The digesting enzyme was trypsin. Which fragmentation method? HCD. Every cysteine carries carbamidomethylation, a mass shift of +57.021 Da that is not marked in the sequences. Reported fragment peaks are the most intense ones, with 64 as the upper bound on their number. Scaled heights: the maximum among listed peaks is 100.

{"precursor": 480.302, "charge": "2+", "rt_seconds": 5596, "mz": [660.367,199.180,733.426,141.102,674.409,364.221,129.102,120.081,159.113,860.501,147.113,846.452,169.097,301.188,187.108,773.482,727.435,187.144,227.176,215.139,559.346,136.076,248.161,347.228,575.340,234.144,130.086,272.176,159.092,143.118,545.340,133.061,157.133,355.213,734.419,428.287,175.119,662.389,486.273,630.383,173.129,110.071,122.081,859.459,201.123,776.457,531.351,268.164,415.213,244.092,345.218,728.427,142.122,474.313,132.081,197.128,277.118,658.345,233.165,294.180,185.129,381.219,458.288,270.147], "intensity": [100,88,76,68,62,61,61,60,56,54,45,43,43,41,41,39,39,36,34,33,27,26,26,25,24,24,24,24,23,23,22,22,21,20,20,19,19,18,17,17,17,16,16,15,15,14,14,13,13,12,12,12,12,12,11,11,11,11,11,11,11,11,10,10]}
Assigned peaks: 147.113 y1, 248.161 y2, 531.351 y5, 662.389 y6, 733.426 y7, 227.176 b2, 486.273 b5, 129.102 y1-H2O, 130.086 y1-NH3, 199.180 a2
Proposed sequence: ILAMGLLTK [99%]
Molecular formula: C44H82N10O11S
Explained intensity: 22%
Bonds covered: 6 of 8
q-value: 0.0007
Order taken from the database: none